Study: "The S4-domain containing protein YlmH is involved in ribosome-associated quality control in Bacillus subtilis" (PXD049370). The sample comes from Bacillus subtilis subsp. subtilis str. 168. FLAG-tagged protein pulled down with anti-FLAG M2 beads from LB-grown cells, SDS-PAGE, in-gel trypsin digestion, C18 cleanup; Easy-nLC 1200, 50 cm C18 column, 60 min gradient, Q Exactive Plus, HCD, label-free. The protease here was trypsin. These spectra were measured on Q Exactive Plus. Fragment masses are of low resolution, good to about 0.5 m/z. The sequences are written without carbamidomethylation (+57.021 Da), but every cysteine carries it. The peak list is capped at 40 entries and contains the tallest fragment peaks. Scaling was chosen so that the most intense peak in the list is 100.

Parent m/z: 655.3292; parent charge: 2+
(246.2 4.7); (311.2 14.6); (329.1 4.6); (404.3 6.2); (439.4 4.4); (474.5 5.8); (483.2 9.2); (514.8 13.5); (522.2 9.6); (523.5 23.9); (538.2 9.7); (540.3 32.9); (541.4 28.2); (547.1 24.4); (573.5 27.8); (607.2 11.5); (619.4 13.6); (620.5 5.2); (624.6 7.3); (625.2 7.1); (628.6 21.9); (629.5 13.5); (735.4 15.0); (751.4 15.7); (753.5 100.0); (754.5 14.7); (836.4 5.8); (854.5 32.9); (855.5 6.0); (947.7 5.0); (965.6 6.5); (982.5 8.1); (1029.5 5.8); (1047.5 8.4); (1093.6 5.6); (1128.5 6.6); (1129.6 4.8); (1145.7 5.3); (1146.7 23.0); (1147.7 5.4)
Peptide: QAQQTPDHSAVK
Estimated probability: 0.99
Modified residues: none
Chemical formula: C54H88N18O20
Calculated mass: 1308.6422 Da
Mass error: +1.2 ppm
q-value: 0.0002
Protein: Surfactin synthase subunit 2 (srfAB, Q04747)
Observed mass: 1308.644 Da
Order not fixed by the main ion series: Q1-Q3, P6-H8, S9-A10, V11-K12
Annotated peaks:
(246.2 4.7) y2; (311.2 14.6) b3-NH3; (329.1 4.6) n/a; (404.3 6.2) y4; (439.4 4.4) b4-NH3; (474.5 5.8) n/a; (483.2 9.2) n/a; (514.8 13.5) n/a; (522.2 9.6) n/a; (523.5 23.9) n/a; (538.2 9.7) n/a; (540.3 32.9) b5-NH3; (541.4 28.2) n/a; (547.1 24.4) n/a; (573.5 27.8) n/a; (607.2 11.5) n/a; (619.4 13.6) n/a; (620.5 5.2) n/a; (624.6 7.3) n/a; (625.2 7.1) n/a; (628.6 21.9) n/a; (629.5 13.5) n/a; (735.4 15.0) y7-H2O; (751.4 15.7) b7-H2O; (753.5 100.0) y7; (754.5 14.7) y7 iso1; (836.4 5.8) y8-H2O; (854.5 32.9) y8; (855.5 6.0) y8 iso1; (947.7 5.0) n/a; (965.6 6.5) n/a; (982.5 8.1) y9; (1029.5 5.8) n/a; (1047.5 8.4) b10-NH3; (1093.6 5.6) y10-NH3; (1128.5 6.6) n/a; (1129.6 4.8) n/a; (1145.7 5.3) b11-H2O; (1146.7 23.0) b11-NH3; (1147.7 5.4) b11-NH3 iso1